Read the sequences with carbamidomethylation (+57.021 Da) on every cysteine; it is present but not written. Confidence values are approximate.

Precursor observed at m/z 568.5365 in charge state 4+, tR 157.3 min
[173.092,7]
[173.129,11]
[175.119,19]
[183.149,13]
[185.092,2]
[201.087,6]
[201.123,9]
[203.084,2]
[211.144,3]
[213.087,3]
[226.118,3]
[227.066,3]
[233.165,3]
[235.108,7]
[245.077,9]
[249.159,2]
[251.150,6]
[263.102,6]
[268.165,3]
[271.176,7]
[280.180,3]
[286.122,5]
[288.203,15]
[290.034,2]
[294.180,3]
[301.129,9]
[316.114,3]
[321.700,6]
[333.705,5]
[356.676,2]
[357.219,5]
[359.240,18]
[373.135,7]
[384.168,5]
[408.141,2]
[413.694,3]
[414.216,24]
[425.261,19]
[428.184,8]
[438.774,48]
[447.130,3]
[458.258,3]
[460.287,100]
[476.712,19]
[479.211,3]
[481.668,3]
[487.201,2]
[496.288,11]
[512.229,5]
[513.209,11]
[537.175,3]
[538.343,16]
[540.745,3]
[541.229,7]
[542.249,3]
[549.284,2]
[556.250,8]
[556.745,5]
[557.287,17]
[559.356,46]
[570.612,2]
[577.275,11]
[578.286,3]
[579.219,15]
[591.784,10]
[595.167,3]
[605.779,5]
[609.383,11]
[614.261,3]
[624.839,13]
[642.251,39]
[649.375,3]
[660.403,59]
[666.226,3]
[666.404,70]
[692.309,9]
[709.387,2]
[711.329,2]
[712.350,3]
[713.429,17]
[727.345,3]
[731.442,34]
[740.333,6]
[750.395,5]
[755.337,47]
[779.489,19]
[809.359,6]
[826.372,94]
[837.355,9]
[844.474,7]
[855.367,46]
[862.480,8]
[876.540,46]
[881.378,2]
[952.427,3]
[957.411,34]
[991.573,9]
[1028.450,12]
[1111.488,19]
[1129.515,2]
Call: YLHYYDPAGAEDPLGAIHLR
Probability correct: 99%
Elemental formula: C105H151N27O30
Source protein: Pleckstrin (PLEK, P08567)
Taxon: Homo sapiens
Stretches of unproven order: Y1-H3, A10-E11
Fragment assignments:
175.119: y1
288.203: y2
425.261: y3
538.343: y4
609.383: y5
666.404: y6
333.705: y6^2
779.489: y7
876.540: y8
438.774: y8^2
991.573: y9
496.288: y9^2
624.839: y12^2
414.216: b3
577.275: b4
740.333: b5
855.367: b6
428.184: b6^2
952.427: b7
476.712: b7^2
512.229: b8^2
540.745: b9^2
271.176: y2-NH3
649.375: y6-NH3
837.355: b6-H2O
249.159: a2
549.284: a4
712.350: a5
226.118: internal-PAG
268.165: internal-PLG
316.114: internal-AED
373.135: internal-GAED
541.229: internal-PAGAED
579.219: internal-HYYD

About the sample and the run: The sample was prepared from Homo sapiens. Sample details: material: peripheral blood mononuclear cell nuclear extract; treatment: none (nuclear proteome); extract: nuclear extract, FASP digest; method: label-free, SAX fractionation; fraction: SAX pH 4. Fragmentation was done with HCD.